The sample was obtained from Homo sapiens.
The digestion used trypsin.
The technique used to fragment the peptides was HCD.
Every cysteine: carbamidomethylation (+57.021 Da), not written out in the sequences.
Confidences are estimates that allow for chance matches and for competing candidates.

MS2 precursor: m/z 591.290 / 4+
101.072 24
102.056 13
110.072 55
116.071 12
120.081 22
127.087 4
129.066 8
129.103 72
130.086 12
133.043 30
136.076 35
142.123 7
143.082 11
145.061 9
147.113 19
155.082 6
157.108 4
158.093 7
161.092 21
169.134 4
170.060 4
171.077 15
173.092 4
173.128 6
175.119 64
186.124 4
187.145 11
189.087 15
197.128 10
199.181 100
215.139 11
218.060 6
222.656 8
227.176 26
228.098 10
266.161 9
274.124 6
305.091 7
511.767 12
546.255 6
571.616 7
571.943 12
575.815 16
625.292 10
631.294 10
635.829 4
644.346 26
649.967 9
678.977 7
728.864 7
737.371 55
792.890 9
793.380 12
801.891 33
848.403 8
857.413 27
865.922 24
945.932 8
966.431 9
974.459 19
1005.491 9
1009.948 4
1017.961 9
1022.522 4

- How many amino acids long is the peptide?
  Residue count: 20.

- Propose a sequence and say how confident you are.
  LLTSGCQEGEHKACFAELRR
Probability correct: 0.99

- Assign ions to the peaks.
  y1 175.119 | y3^2 222.656 | y8 1022.522 | y8^2 511.767 | y9^2 575.815 | y10^2 644.346 | y12^2 737.371 | y13^2 801.891 | y14^2 865.922 | y15^2 945.932 | y16^2 974.459 | y16^3 649.967 | y17^2 1017.961 | y17^3 678.977 | b2 227.176 | y1-H2O 157.108 | y1-NH3 158.093 | y8-NH3 1005.491 | y10-NH3^2 635.829 | y12-NH3^2 728.864 | y13-H2O^2 792.890 | y13-NH3^2 793.380 | y14-NH3^2 857.413 | a2 199.181 | internal-SG 145.061 | internal-TS-CO 161.092 | internal-TS-H2O 171.077 | internal-LT-CO 187.145 | internal-TS 189.087 | internal-LT-H2O 197.128 | internal-LT 215.139 | internal-GC 218.060 | internal-HK 266.161 | internal-SGC 305.091 | imm Q 101.072 | imm E 102.056 | imm H 110.072 | imm F 120.081 | imm C(cam) 133.043

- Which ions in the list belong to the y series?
  y1, y3, y8, y9, y10, y12, y13, y14, y15, y16 and y17.

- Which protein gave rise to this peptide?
  2'-5'-oligoadenylate synthase 3 (OAS3, Q9Y6K5), residues 569 to 588.

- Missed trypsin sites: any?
  The peptide has 2, after K12 and R19.

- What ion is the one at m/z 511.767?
  m/z 511.767 represents y8^2, namely the last 8 residues (ACFAELRR), charge 2+.